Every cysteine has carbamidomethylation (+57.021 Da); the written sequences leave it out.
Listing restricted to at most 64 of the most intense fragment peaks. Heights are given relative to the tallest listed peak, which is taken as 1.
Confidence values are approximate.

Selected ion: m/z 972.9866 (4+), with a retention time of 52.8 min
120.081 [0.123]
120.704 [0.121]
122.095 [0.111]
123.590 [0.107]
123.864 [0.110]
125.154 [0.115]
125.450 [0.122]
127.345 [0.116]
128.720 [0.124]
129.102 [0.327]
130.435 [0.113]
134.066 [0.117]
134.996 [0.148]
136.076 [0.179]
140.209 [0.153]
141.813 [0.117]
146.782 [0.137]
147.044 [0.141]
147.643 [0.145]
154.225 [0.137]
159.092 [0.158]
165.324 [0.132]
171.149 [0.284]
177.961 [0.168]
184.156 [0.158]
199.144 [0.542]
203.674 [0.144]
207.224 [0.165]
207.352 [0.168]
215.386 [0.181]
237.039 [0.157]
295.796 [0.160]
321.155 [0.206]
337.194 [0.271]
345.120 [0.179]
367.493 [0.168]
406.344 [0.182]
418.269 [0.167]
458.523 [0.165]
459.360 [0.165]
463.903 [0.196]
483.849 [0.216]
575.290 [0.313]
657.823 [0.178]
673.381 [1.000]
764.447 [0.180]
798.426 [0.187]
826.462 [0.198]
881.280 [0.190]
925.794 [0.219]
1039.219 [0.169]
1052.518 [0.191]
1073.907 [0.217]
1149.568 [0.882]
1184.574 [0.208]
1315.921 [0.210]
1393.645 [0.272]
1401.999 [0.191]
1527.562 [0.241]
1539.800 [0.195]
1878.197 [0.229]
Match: VVASPGQGQQFEIQASKVEVAGWVEDPDTYPMAAKR - 60%
Observed mass: 3887.917 Da
Assigned peaks: 673.381 -> y6+, 337.194 -> y6++, 1052.518 -> y9+, 1149.568 -> y10+, 575.290 -> y10++, 1393.645 -> y12+, 199.144 -> b2+, 171.149 -> a2+, 120.081 -> imm(F), 136.076 -> imm(Y), 159.092 -> imm(W)

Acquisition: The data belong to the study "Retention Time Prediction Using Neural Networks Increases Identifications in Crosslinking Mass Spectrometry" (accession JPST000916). The sample analysed here came from Escherichia coli. The study develops a neural network (xiRT) to predict chromatographic retention times of crosslinked peptides and uses them to rescore crosslink identifications. Data come from a DSS-crosslinked E. coli lysate separated by SEC, SCX, hSAX and reversed-phase chromatography, and from a crosslinked Fanconi anaemia monoubiquitin ligase complex separated by SCX and reversed phase. The digestion used trypsin. Measurements were performed with Q Exactive as the instrument.